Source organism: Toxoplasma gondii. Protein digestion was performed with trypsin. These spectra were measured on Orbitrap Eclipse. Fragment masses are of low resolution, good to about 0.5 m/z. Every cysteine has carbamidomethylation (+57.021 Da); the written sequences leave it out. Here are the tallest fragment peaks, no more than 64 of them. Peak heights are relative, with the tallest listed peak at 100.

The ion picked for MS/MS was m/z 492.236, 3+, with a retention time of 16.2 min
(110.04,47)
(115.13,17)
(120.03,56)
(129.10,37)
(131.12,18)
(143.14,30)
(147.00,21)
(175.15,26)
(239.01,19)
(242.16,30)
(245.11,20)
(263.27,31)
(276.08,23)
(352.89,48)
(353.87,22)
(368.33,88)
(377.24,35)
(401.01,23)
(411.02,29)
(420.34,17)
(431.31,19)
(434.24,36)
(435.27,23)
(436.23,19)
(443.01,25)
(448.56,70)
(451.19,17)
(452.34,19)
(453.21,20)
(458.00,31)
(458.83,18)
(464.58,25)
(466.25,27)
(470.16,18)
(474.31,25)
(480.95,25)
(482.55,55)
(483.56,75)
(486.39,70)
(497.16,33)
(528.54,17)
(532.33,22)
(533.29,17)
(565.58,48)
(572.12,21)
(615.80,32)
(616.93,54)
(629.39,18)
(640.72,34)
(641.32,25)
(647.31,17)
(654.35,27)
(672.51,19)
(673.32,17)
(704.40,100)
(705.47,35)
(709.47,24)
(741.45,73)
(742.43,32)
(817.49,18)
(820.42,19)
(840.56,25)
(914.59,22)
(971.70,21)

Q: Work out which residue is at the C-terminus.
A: It is arginine (R).

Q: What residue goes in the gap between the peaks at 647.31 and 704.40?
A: A difference of 57.09 is observed; it matches glycine (G), residue mass 57.02.

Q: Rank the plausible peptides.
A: IQM[Oxidation]DGPLGDDNKR, 99%

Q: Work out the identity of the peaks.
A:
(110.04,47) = unassigned
(115.13,17) = unassigned
(120.03,56) = unassigned
(129.10,37) = unassigned
(131.12,18) = unassigned
(143.14,30) = unassigned
(147.00,21) = unassigned
(175.15,26) = y(1)
(239.01,19) = unassigned
(242.16,30) = b(2)
(245.11,20) = unassigned
(263.27,31) = unassigned
(276.08,23) = unassigned
(352.89,48) = y(6) 2+
(353.87,22) = unassigned
(368.33,88) = unassigned
(377.24,35) = b(7)-H2O 2+
(401.01,23) = unassigned
(411.02,29) = unassigned
(420.34,17) = unassigned
(431.31,19) = unassigned
(434.24,36) = unassigned
(435.27,23) = unassigned
(436.23,19) = unassigned
(443.01,25) = unassigned
(448.56,70) = unassigned
(451.19,17) = unassigned
(452.34,19) = unassigned
(453.21,20) = unassigned
(458.00,31) = y(8) 2+
(458.83,18) = unassigned
(464.58,25) = unassigned
(466.25,27) = unassigned
(470.16,18) = unassigned
(474.31,25) = unassigned
(480.95,25) = unassigned
(482.55,55) = unassigned
(483.56,75) = unassigned
(486.39,70) = unassigned
(497.16,33) = unassigned
(528.54,17) = unassigned
(532.33,22) = y(4)
(533.29,17) = unassigned
(565.58,48) = unassigned
(572.12,21) = unassigned
(615.80,32) = unassigned
(616.93,54) = unassigned
(629.39,18) = y(5)-H2O
(640.72,34) = unassigned
(641.32,25) = unassigned
(647.31,17) = y(5)
(654.35,27) = unassigned
(672.51,19) = unassigned
(673.32,17) = unassigned
(704.40,100) = y(6)
(705.47,35) = y(6) isotope
(709.47,24) = unassigned
(741.45,73) = unassigned
(742.43,32) = unassigned
(817.49,18) = y(7)
(820.42,19) = unassigned
(840.56,25) = unassigned
(914.59,22) = y(8)
(971.70,21) = unassigned

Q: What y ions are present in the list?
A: y1, y4, y5, y6, y7 and y8.